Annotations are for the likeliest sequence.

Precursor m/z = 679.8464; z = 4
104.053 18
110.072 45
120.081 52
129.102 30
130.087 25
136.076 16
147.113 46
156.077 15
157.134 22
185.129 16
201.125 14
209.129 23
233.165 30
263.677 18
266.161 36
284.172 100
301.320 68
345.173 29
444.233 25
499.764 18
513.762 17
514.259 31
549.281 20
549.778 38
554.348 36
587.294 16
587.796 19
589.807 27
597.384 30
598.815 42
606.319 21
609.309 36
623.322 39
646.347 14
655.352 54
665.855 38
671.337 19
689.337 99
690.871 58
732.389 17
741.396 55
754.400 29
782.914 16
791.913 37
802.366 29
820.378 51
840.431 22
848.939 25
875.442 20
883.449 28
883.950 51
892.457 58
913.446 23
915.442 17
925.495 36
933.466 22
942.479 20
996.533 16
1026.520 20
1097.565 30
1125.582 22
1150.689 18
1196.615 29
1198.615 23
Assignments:
104.05: immonium M
110.07: immonium H
129.10: y1-H2O+
130.09: y1-NH3+
147.11: y1+
157.13: int AI-CO
185.13: int AI
201.13: int LS
266.16: y2-H2O+
284.17: y2+
345.17: b6++
554.35: b5+
589.81: y10-H2O++
598.82: y10++
646.35: y11-H2O++
655.35: y11++
671.34: b6-H2O+
689.34: b6+
690.87: y12++
732.39: y13-H2O++
741.40: y13++
782.91: y14-H2O++
791.91: y14++
802.37: b7-H2O+
820.38: b7+
840.43: y15-NH3++
848.94: y15++
883.45: y16-H2O++
883.95: y16-NH3++
892.46: y16++
915.44: b8-H2O+
925.50: y7+
933.47: b8+
996.53: y8+
1125.58: y9+
1196.62: y10+
Match: VQRAVC(diox)MLSNTTAIAEAWARLDHK
Confidence: 90%
Calculated monoisotopic mass: 2715.3585 Da; Precursor mass error: -0.7 ppm; Share of listed intensity explained: 63%; Measured neutral mass: 2715.356 Da; Residues whose order the peaks leave open: V1-V5, W18-D22

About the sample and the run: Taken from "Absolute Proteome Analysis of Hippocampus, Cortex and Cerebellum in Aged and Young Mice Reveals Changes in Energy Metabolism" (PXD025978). Species: Mus musculus. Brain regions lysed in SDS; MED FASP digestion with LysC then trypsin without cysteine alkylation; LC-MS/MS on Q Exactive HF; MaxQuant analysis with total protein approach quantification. Sample details: strain: C57BL/10J; extract: SDS lysate, MED FASP LysC and trypsin digest. The proteins underwent trypsin digestion. Tandem mass spectra were obtained on Q Exactive HF by means of HCD fragmentation.